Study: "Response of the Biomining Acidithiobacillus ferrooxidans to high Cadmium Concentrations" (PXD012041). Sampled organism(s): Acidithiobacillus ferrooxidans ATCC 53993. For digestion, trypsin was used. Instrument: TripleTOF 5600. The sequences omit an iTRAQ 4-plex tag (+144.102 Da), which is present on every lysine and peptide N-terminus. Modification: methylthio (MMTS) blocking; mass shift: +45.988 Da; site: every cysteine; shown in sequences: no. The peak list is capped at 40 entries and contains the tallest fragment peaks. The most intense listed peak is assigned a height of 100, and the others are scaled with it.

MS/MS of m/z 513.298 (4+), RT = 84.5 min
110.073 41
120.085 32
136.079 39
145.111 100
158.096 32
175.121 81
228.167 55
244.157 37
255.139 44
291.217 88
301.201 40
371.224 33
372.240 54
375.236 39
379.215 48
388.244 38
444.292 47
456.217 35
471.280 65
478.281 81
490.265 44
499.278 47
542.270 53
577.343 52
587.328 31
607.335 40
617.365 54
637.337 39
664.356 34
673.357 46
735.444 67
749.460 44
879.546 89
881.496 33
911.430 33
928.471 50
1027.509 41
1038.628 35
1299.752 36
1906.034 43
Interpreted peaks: 175.121 (y1 +R), 444.292 (y4 +LGV), 879.546 (y6 +KY), 372.240 (b2 +VQ), 673.357 (b5 +VSD), 136.079 (immonium Y)
ID: VQVSDRNLDKYLGVR (90%)
Monoisotopic mass: 2049.1575 Da
Protein match: Lon protease (lon, A0A2W1KHP4)
Location: 575-589
Protein's organism: Acidithiobacillus ferrooxidans
Precursor neutral mass: 2049.163 Da
Order not fixed by the main ion series: V1-Q2, V3-D5, R6-D9, K10-Y11, L12-V14